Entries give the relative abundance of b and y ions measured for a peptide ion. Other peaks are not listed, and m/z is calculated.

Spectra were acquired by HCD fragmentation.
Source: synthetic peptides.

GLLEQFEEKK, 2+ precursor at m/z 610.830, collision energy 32
147.113  19.5 [y1]
171.113  57.7 [b2]
275.208  30.7 [y2]
284.197  38.1 [b3]
340.684  0.4 [y5(2+)]
404.250  17.8 [y3]
404.714  5.8 [y6(2+)]
413.239  9.8 [b4]
469.235  15.8 [y7(2+)]
525.777  84.5 [y8(2+)]
533.293  18.9 [y4]
541.298  3.1 [b5]
582.319  11.8 [y9(2+)]
680.361  46.9 [y5]
688.366  2.6 [b6]
808.420  53.9 [y6]
817.409  1.3 [b7]
937.463  100.0 [y7]
946.452  2.2 [b8]
1050.547  58.1 [y8]
1074.547  1.0 [b9]

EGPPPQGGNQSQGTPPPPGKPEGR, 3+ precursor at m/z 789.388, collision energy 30
175.119  0.4 [y1]
232.140  4.0 [y2]
284.124  5.4 [b3]
370.706  2.8 [y7(2+)]
381.177  2.0 [b4]
419.233  23.2 [y8(2+)]
458.236  5.9 [y4]
467.759  22.2 [y9(2+)]
478.230  1.3 [b5]
516.285  100.0 [y10(2+)]
566.809  1.9 [y11(2+)]
595.320  0.9 [y12(2+)]
606.288  10.1 [b6]
643.352  1.1 [y6]
663.310  3.0 [b7]
702.865  0.5 [y14(2+)]
720.331  1.9 [b8]
740.405  8.0 [y7]
834.374  2.6 [b9]
837.458  17.2 [y8]
852.427  0.7 [y17(2+)]
880.937  2.7 [y18(2+)]
934.510  20.2 [y9]
944.967  0.5 [y19(2+)]
962.433  3.7 [b10]
993.493  3.8 [y20(2+)]
1031.563  32.6 [y10]
1042.019  1.7 [y21(2+)]
1049.465  2.5 [b11]
1132.611  1.0 [y11]
1177.523  1.7 [b12]
1189.632  3.3 [y12]
1234.545  1.1 [b13]
1335.592  9.7 [b14]

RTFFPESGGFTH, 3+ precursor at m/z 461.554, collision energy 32
156.077  72.8 [y1]
257.124  20.3 [y2]
258.156  2.1 [b2]
405.224  42.4 [b3]
416.185  2.9 [y8(2+)]
461.214  7.0 [y4]
518.236  16.7 [y5]
552.293  100.0 [b4]
605.268  23.2 [y6]
734.310  5.5 [y7]
778.388  11.7 [b6]

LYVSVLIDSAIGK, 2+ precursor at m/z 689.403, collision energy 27
147.113  2.5 [y1]
204.134  9.5 [y2]
277.155  81.2 [b2]
317.218  5.7 [y3]
376.223  15.1 [b3]
388.255  2.2 [y4]
463.255  24.3 [b4]
475.287  8.7 [y5]
551.329  12.6 [y11(2+)]
562.324  9.2 [b5]
590.314  16.8 [y6]
632.861  2.1 [y12(2+)]
675.408  2.2 [b6]
703.398  33.8 [y7]
816.483  100.0 [y8]
915.551  39.6 [y9]
1002.583  68.7 [y10]
1101.651  54.2 [y11]
1264.715  3.7 [y12]

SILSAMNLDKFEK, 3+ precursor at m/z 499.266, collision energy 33
147.113  34.2 [y1]
201.123  100.0 [b2]
276.155  14.5 [y2]
314.207  4.9 [b3]
423.224  18.2 [y3]
447.240  10.2 [y7(2+)]
512.760  40.8 [y8(2+)]
548.279  50.9 [y9(2+)]
551.319  36.2 [y4]
591.795  95.2 [y10(2+)]
648.337  79.5 [y11(2+)]
666.346  34.6 [y5]
779.430  26.6 [y6]
893.473  66.9 [y7]
1024.513  32.2 [y8]
1073.566  5.4 [b10]
1095.550  19.5 [y9]
1182.582  15.6 [y10]

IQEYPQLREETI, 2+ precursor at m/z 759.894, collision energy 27
132.102  1.0 [y1]
233.150  9.4 [y2]
242.150  48.3 [b2]
371.193  51.0 [b3]
493.269  7.4 [y8(2+)]
534.256  17.2 [b4]
574.801  5.9 [y9(2+)]
631.309  1.0 [b5]
643.822  5.2 [b10(2+)]
647.336  11.1 [y5]
694.346  12.7 [b11(2+)]
703.352  5.2 [y11(2+)]
872.451  3.6 [b7]
888.479  3.6 [y7]
985.531  100.0 [y8]
1028.552  3.2 [b8]
1148.595  25.1 [y9]
1157.595  1.3 [b9]
1277.637  49.0 [y10]
1286.638  7.0 [b10]

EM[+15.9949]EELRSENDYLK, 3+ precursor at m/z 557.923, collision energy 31
147.113  25.0 [y1]
260.197  10.8 [y2]
277.085  2.4 [b2]
423.260  9.4 [y3]
512.757  17.2 [y8(2+)]
569.299  40.3 [y9(2+)]
633.820  29.6 [y10(2+)]
652.330  5.5 [y5]
698.341  100.0 [y11(2+)]
771.859  3.5 [y12(2+)]
868.405  5.4 [y7]

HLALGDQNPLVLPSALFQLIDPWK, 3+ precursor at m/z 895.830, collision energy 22
147.113  5.6 [y1]
425.214  5.7 [b8(2+)]
430.245  28.0 [y3]
473.741  34.1 [b9(2+)]
530.283  48.3 [b10(2+)]
545.272  55.5 [y4]
579.817  100.0 [b11(2+)]
580.329  71.1 [y9(2+)]
636.359  33.8 [b12(2+)]
658.356  10.6 [y5]
659.364  5.1 [y11(2+)]
684.885  3.0 [b13(2+)]
707.890  49.1 [y12(2+)]
763.920  2.6 [b15(2+)]
764.432  22.8 [y13(2+)]
771.440  6.0 [y6]
820.462  7.5 [b16(2+)]
849.421  21.8 [b8]
870.508  5.5 [y15(2+)]
893.996  5.3 [b17(2+)]
899.499  7.8 [y7]
919.035  5.2 [y16(2+)]
958.025  5.2 [b18(2+)]
1014.568  19.3 [b19(2+)]
1046.567  15.6 [y8]
1059.558  10.8 [b10]
1071.109  12.8 [b20(2+)]
1158.627  35.3 [b11]
1159.651  36.3 [y9]
1271.711  44.6 [b12]
1317.720  2.2 [y11]
1414.773  77.5 [y12]
1527.857  15.3 [y13]
1626.925  6.0 [y14]

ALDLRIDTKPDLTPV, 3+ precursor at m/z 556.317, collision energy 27
118.086  14.4 [y1]
185.128  9.1 [b2]
215.139  100.0 [y2]
300.155  5.0 [b3]
316.187  2.2 [y3]
385.226  0.8 [y7(2+)]
569.341  5.4 [b5]
619.841  3.6 [b11(2+)]
676.383  4.4 [b12(2+)]
682.425  3.5 [b6]
684.398  2.2 [y12(2+)]
726.906  37.6 [b13(2+)]
741.912  26.9 [y13(2+)]
775.433  6.5 [b14(2+)]
797.452  8.1 [b7]
798.454  5.4 [y14(2+)]
898.499  7.2 [b8]
1026.594  4.4 [b9]

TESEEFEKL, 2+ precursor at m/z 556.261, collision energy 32
132.102  11.9 [y1]
231.098  72.1 [b2]
260.197  45.4 [y2]
318.130  7.6 [b3]
389.239  13.2 [y3]
536.308  20.6 [y4]
576.215  3.8 [b5]
665.350  16.7 [y5]
794.393  12.1 [y6]
881.425  100.0 [y7]
1010.468  10.5 [y8]

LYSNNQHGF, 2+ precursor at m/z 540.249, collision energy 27
166.086  0.9 [y1]
223.108  2.7 [y2]
277.155  22.1 [b2]
358.659  0.4 [y6(2+)]
360.167  9.3 [y3]
364.187  3.0 [b3]
402.175  2.8 [y7(2+)]
429.199  0.3 [b7(2+)]
457.709  0.8 [b8(2+)]
478.230  0.4 [b4]
483.707  10.9 [y8(2+)]
488.225  2.5 [y4]
592.273  0.6 [b5]
602.268  6.1 [y5]
716.311  10.6 [y6]
720.331  0.2 [b6]
803.343  100.0 [y7]
857.390  0.5 [b7]
914.411  0.2 [b8]
966.406  18.6 [y8]

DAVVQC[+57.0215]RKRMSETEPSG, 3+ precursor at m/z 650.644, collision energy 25
163.071  1.1 [y2]
187.071  2.1 [b2]
260.124  36.2 [y3]
286.140  1.6 [b3]
385.208  0.4 [b4]
389.167  0.3 [y4]
639.317  0.7 [y11(2+)]
666.337  0.3 [b11(2+)]
719.332  0.4 [y12(2+)]
730.858  1.6 [b12(2+)]
781.382  3.9 [b13(2+)]
783.362  0.8 [y13(2+)]
832.896  3.8 [y14(2+)]
845.904  100.0 [b14(2+)]
882.430  1.5 [y15(2+)]
937.946  0.5 [b16(2+)]

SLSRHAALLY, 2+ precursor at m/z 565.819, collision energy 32
182.081  20.4 [y1]
201.123  2.4 [b2]
291.161  5.0 [b5(2+)]
295.165  15.5 [y2]
326.680  31.6 [b6(2+)]
344.195  0.4 [y6(2+)]
362.198  100.0 [b7(2+)]
408.249  0.2 [y3]
418.741  45.0 [b8(2+)]
444.257  2.5 [b4]
475.283  4.7 [b9(2+)]
522.303  0.2 [y9(2+)]
581.315  2.9 [b5]
652.353  2.7 [b6]
723.390  17.9 [b7]
836.474  22.7 [b8]
843.484  0.3 [y7]
930.516  2.2 [y8]
949.558  3.5 [b9]

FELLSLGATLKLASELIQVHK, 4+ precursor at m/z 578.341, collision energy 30
147.113  3.4 [y1]
277.118  100.0 [b2]
284.172  18.9 [y2]
390.202  25.1 [b3]
511.299  18.4 [y4]
574.349  5.2 [y16(3+)]
603.359  28.1 [y17(3+)]
624.383  25.5 [y5]
633.382  6.4 [y11(2+)]
641.054  18.3 [y18(3+)]
678.749  18.3 [y19(3+)]
679.408  6.6 [b13(2+)]
737.467  5.5 [y6]
740.448  9.3 [y13(2+)]
775.967  8.7 [y14(2+)]
804.478  84.0 [y15(2+)]
861.020  18.1 [y16(2+)]
904.536  76.2 [y17(2+)]
953.541  14.8 [y8]
961.078  8.0 [y18(2+)]
1024.579  8.8 [y9]
1137.663  5.2 [y10]